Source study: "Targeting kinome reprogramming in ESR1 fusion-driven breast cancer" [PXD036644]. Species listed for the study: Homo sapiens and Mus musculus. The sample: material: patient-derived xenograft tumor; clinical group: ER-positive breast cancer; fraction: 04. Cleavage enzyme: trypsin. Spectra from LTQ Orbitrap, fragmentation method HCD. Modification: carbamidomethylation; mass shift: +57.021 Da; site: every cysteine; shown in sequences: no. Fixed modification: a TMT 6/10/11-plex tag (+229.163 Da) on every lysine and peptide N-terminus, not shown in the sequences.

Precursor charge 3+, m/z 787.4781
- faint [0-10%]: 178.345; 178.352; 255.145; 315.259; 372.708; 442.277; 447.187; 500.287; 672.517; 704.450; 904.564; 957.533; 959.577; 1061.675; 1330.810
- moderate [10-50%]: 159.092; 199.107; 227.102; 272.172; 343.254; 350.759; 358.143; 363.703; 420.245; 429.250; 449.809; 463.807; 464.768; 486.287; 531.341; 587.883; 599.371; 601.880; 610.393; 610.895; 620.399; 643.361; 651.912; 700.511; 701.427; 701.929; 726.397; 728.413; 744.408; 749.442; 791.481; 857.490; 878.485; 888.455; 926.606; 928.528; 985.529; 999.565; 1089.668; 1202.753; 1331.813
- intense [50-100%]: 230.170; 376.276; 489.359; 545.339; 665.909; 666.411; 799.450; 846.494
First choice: LKPEYLQALPEMLK
Reliability: near certain
Could also be: nothing close
Mass error: -1.4 ppm | Intensity explained: 59% | Bond coverage: 12 of 13 | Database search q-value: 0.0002 | Neutral mass: 2359.412 Da | Residues the ladder does not order: P3-E4
Marked peaks:
int(PE-CO)	199.107
int(PE)	227.102
intact tag	230.170
a1	315.259
b1	343.254
b2 2+	350.759
int(PEM)	358.143
y1	376.276
b4 2+	463.807
y2	489.359
b5 2+	545.339
b6 2+	601.880
y3	620.399
b7 2+	665.909
b7 2+ M+1	666.411
a2	672.517
b2	700.511
b8 2+	701.427
b8 2+ M+1	701.929
y4	749.442
y5	846.494
b4	926.606
y6	959.577
a5	1061.675
b5	1089.668
b6	1202.753
b7	1330.810
b7 M+1	1331.813